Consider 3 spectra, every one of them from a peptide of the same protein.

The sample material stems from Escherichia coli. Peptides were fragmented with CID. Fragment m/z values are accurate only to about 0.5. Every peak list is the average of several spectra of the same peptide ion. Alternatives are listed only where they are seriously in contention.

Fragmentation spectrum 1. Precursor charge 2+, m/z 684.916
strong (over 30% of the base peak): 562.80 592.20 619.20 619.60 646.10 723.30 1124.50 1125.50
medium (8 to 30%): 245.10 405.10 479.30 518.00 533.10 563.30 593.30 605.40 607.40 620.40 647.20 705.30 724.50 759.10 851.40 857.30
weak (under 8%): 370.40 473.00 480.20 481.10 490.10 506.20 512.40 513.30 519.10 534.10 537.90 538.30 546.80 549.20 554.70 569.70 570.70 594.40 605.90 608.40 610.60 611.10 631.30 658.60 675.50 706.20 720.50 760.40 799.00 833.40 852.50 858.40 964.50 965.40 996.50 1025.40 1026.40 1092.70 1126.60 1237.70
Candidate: IYQLKPNPAVLI, probability 0.99
Labelled peaks:
245.10 → y2
405.10 → b3
490.10 → a4
518.00 → b4
519.10 → b4 M+1
546.80 → y10^2+
562.80 → b10^2+
619.20 → b11^2+
646.10 → b5
647.20 → b5 M+1
705.30 → y7-H2O
723.30 → y7
833.40 → y8-H2O
851.40 → y8
852.50 → y8 M+1
857.30 → b7
858.40 → b7 M+1
964.50 → y9
965.40 → y9 M+1
1025.40 → b9
1092.70 → y10
1124.50 → b10
1125.50 → b10 M+1
1237.70 → b11

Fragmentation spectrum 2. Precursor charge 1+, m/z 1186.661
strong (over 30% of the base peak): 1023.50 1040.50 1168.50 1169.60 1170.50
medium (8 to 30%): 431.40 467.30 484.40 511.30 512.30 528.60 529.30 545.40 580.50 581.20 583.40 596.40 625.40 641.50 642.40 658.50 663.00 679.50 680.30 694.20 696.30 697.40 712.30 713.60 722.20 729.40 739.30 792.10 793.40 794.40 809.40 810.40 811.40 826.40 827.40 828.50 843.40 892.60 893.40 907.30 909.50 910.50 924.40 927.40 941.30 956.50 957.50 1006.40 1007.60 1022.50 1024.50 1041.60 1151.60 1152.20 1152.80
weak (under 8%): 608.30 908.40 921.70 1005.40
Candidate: MVINALNANVK, probability 0.99
Labelled peaks:
511.30 → b5-H2O
529.30 → b5
642.40 → b6
729.40 → y7
809.40 → b8-H2O
827.40 → b8
828.50 → b8 M+1
843.40 → y8
956.50 → y9
957.50 → y9 M+1
1022.50 → b10-H2O
1023.50 → b10-NH3
1024.50 → b10-NH3 M+1
1040.50 → b10
1041.60 → b10 M+1
1168.50 → parent-H2O
1169.60 → parent-NH3

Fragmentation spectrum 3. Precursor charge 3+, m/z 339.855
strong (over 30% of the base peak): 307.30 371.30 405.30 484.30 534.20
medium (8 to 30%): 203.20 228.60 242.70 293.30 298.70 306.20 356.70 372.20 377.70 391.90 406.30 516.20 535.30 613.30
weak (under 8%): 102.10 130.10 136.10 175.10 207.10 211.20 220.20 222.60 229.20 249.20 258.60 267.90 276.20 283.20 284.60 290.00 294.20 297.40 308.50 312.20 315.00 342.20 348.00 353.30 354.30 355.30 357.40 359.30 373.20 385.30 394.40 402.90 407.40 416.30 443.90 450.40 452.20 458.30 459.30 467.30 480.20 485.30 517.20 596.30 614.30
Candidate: KNQLEVMR, probability 0.98
Labelled peaks:
175.10 → y1
203.20 → y3^2+
242.70 → b4^2+
306.20 → y2
307.30 → b5^2+
353.30 → b3-H2O
356.70 → b6^2+
371.30 → b3
372.20 → b3 M+1
405.30 → y3
406.30 → y3 M+1
484.30 → b4
485.30 → b4 M+1
534.20 → y4
535.30 → y4 M+1
613.30 → b5
614.30 → b5 M+1

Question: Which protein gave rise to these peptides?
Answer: Malate synthase A (aceB, P08997).

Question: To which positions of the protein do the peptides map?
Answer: MVINALNANVK (102-112), IYQLKPNPAVLI (153-164), KNQLEVMR (387-394).

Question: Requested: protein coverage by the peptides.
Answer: Out of 533 residues, 31; that is 6%.